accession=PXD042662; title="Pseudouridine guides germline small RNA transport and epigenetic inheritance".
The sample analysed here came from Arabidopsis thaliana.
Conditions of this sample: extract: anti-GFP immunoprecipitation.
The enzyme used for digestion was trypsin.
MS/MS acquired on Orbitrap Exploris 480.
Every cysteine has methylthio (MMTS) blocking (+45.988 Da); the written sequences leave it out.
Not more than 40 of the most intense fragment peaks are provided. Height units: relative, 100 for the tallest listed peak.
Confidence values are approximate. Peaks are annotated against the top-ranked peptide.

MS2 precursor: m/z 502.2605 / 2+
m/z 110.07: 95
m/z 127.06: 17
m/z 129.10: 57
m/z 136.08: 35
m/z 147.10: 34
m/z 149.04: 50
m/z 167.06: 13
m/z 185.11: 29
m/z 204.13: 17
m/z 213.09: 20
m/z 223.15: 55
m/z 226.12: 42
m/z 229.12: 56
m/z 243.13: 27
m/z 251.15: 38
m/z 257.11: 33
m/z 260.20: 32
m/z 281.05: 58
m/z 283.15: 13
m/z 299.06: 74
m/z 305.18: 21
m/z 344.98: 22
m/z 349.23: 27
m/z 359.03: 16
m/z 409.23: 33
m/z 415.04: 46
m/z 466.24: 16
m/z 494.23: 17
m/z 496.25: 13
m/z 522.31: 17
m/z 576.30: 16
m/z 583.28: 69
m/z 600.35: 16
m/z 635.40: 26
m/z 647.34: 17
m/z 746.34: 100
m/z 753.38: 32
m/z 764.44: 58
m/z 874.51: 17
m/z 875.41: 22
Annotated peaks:
y2 +GK 204.13
y3 +T 305.18
y7 753.38
y1-H2O 129.10
a2 223.15
imm H 110.07
imm Y 136.08
Top candidate: HIGYDLTGK, probability 90%
Mods: none
Monoisotopic mass: 1002.5134 Da
Backbone bonds with an ion: 3 of 8
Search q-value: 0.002
Neutral mass: 1002.506 Da
Residues the ladder does not order: H1-I2, G3-L6, G8-K9